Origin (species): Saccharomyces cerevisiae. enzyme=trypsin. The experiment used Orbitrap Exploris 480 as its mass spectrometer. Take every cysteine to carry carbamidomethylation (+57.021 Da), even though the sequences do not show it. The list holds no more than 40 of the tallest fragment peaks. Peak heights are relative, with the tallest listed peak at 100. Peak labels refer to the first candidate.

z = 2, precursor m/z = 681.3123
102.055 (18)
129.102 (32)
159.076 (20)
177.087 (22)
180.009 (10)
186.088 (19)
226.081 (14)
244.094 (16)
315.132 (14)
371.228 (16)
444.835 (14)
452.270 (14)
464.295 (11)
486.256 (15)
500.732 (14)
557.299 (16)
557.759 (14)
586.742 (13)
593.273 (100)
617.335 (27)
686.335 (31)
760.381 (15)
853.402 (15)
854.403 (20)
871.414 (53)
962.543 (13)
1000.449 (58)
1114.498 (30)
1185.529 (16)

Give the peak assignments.
102.055 = imm(E); 159.076 = y2-18; 177.087 = y2; 186.088 = internal-GQ; 226.081 = internal-EN-18; 244.094 = internal-EN; 315.132 = internal-EGQ; 371.228 = b3; 486.256 = b4; 500.732 = b9^2; 557.299 = b5; 557.759 = b10^2; 593.273 = b11^2; 686.335 = b6; 853.402 = b8-18; 871.414 = b8; 1000.449 = b9; 1114.498 = b10; 1185.529 = b11

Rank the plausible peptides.
KLEDAEGQENAAS
Estimated probability: 99%

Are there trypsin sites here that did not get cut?
1 missed, following K1.

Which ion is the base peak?
You are looking at b11^2 at m/z 593.273, which corresponds to the first 11 residues (KLEDAEGQENA), charge 2+.

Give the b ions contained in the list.
b3, b4, b5, b6, b8, b9, b10 and b11.

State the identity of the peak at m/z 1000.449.
m/z 1000.449 is assigned as b9, that is, the first 9 residues (KLEDAEGQE), charge 1+.